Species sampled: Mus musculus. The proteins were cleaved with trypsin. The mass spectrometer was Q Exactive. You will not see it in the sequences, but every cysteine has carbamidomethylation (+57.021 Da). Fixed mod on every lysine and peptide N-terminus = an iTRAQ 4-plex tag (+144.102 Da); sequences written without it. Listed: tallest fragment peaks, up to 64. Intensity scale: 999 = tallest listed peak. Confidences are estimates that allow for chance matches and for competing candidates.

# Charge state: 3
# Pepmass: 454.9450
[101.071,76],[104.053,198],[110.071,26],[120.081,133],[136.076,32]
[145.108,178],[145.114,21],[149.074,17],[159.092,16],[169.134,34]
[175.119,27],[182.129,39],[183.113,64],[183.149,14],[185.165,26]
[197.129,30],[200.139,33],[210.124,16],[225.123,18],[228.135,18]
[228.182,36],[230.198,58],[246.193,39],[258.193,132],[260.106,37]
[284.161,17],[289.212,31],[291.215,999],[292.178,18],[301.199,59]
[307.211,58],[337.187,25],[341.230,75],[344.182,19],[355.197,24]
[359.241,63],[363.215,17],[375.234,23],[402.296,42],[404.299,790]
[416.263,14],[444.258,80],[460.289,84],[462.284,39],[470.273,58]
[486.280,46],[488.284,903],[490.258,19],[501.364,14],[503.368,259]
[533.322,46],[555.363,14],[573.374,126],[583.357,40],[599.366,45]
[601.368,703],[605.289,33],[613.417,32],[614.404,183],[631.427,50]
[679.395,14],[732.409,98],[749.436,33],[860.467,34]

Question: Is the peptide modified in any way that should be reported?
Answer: Modifications to report: none.

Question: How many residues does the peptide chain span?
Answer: Residues: 9.

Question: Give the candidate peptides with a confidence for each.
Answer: ITELMQVLK
Probability: 99%

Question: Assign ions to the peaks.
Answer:
101.071,Imm-Q
104.053,Imm-M
145.108,cleaved tag
200.139,int. QV-CO
228.135,int. QV
230.198,a1
258.193,b1
260.106,int. MQ
291.215,y1
341.230,b2-H2O
344.182,int. TEL
359.241,b2
404.299,y2
460.289,a3
470.273,b3-H2O
488.284,b3
503.368,y3
573.374,a4
583.357,b4-H2O
601.368,b4
613.417,y4-H2O
614.404,y4-NH3
631.427,y4
732.409,b5
860.467,b6

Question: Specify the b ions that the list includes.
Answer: b1, b2, b3, b4, b5 and b6.